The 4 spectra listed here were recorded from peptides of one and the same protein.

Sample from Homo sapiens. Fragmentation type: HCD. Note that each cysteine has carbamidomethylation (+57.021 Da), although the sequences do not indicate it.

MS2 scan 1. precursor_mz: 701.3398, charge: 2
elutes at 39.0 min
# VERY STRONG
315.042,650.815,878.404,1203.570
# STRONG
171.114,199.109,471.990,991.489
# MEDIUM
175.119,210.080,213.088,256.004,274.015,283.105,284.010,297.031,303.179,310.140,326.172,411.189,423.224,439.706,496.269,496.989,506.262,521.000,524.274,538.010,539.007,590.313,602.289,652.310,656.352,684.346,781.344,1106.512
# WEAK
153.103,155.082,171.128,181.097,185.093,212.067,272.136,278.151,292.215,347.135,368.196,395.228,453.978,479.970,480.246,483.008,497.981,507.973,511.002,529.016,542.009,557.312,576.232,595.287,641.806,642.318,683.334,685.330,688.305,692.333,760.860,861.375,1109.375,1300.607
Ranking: {"TPPDLPEGYEQR": 0.99}
Peak labels:
ion	m/z
y1+	175.12
y2+	303.18
y4+	595.29
y5+	652.31
y6+	781.34
y7+	878.40
y7++	439.71
y8+	991.49
y9+	1106.51
y10+	1203.57
y10++	602.29
y11++	650.82
b2+	199.11
b4+	411.19
b5+	524.27
y7-NH3+	861.38
y11-H2O++	641.81
b2-H2O+	181.10
b3-H2O+	278.15
b5-H2O+	506.26
a2+	171.11
precursor-H2O++	692.33
int PD-CO	185.09
int PD	213.09
int PPD	310.14
int PDL	326.17
int PPDL	423.22
int PEGYE	576.23

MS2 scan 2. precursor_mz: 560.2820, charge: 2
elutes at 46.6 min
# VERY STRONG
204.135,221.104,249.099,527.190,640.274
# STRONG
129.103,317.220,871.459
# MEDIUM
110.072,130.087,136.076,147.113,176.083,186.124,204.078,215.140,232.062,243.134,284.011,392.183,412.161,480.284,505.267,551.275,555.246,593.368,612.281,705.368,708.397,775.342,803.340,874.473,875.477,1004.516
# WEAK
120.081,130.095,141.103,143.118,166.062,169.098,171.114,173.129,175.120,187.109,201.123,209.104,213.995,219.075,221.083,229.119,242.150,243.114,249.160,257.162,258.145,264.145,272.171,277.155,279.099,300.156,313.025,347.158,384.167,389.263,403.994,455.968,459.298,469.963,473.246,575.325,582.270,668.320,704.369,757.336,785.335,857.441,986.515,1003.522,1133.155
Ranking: {"(-17.03)-QHYDLYIGK": 0.99}
Peak labels:
ion	m/z
y1+	147.11
y2+	204.14
y3+	317.22
y4+	480.28
y5+	593.37
y6+	708.40
y7+	871.46
b2+	249.10
b3+	412.16
b4+	527.19
b5+	640.27
b6+	803.34
y1-H2O+	129.10
y1-NH3+	130.09
y2-H2O+	186.12
y2-NH3+	187.11
b6-H2O+	785.34
a2+	221.10
a3+	384.17
a5+	612.28
a6+	775.34
precursor-H2O++	551.28
int IG-CO	143.12
int IG	171.11
int DL-CO	201.12
int DL	229.12
int LY-CO	249.16
int LY	277.16
int YD	279.10
int YDL	392.18
int DLYI	505.27
int YDLY	555.25
imm H	110.07
imm Y	136.08

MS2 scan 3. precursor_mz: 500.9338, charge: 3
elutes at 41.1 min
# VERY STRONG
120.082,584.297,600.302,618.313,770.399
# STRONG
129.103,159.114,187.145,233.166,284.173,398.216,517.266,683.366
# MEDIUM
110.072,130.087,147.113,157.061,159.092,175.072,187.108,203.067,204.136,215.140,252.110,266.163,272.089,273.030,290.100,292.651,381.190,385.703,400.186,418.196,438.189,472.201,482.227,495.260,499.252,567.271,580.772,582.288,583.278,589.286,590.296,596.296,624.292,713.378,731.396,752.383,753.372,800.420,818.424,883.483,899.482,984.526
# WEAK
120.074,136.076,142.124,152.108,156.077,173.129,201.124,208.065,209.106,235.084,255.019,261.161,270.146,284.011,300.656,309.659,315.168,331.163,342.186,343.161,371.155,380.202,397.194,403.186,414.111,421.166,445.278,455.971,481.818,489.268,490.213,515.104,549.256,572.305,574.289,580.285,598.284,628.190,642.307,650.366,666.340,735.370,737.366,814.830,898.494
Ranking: {"KSDSVTISVWNHK": 0.99}
Peak labels:
ion	m/z
y1+	147.11
y2+	284.17
y3+	398.22
y4+	584.30
y4++	292.65
y5+	683.37
y5++	342.19
y6+	770.40
y6++	385.70
y7+	883.48
y8+	984.53
b3+	331.16
b4+	418.20
b5+	517.27
b6+	618.31
b6++	309.66
b7+	731.40
b8+	818.42
y1-H2O+	129.10
y1-NH3+	130.09
y2-H2O+	266.16
y3-NH3+	381.19
y4-NH3+	567.27
y5-NH3+	666.34
y6-H2O+	752.38
y6-NH3+	753.37
b4-H2O+	400.19
b5-H2O+	499.25
b6-H2O+	600.30
b6-H2O++	300.66
b8-H2O+	800.42
b9-H2O+	899.48
a5+	489.27
precursor-NH3+++	495.26
int SV-CO	159.11
int VT-CO	173.13
int SD-CO	175.07
int SV	187.11
int TI-CO	187.15
int VT	201.12
int SD	203.07
int TI	215.14
int NH	252.11
int SDS-H2O	272.09
int SDS	290.10
int DSVT	403.19
int WNH	438.19
imm H	110.07
imm W	159.09

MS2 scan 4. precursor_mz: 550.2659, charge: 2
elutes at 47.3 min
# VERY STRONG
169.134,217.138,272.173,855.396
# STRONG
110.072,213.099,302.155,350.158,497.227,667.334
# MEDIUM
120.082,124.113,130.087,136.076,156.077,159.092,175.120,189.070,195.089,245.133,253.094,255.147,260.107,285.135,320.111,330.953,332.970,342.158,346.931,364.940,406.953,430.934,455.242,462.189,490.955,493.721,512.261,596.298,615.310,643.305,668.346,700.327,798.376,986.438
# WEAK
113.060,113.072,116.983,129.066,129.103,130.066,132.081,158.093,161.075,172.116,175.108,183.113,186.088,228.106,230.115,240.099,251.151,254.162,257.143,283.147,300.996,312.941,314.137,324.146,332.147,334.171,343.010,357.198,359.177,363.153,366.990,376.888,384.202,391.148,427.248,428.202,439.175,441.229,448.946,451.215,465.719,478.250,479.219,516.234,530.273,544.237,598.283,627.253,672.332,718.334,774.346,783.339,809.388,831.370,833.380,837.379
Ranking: {"IMGMAVFHGH": 0.99}
Peak labels:
ion	m/z
y1+	156.08
y2+	213.10
y3+	350.16
y4+	497.23
y5+	596.30
y6+	667.33
y6++	334.17
y7+	798.38
y8+	855.40
y8++	428.20
y9+	986.44
y9++	493.72
b2+	245.13
b3+	302.16
y2-H2O+	195.09
y3-H2O+	332.15
y4-H2O+	479.22
a2+	217.14
int MG-CO	161.08
int MG	189.07
int FH-CO	257.14
int GMA	260.11
int FH	285.14
int MGM	320.11
int FHG	342.16
int GMAV	359.18
int VFH	384.20
int MGMA	391.15
int VFHG	441.23
int AVFH	455.24
imm H	110.07
imm F	120.08

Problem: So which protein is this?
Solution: E3 ubiquitin-protein ligase SMURF2 (SMURF2, Q9HAU4).

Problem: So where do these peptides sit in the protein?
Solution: QHYDLYIGK (63-71), KSDSVTISVWNHK (71-83), TPPDLPEGYEQR (249-260), IMGMAVFHGH (489-498).

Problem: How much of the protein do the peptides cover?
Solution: They cover 43 of 748 residues (6%).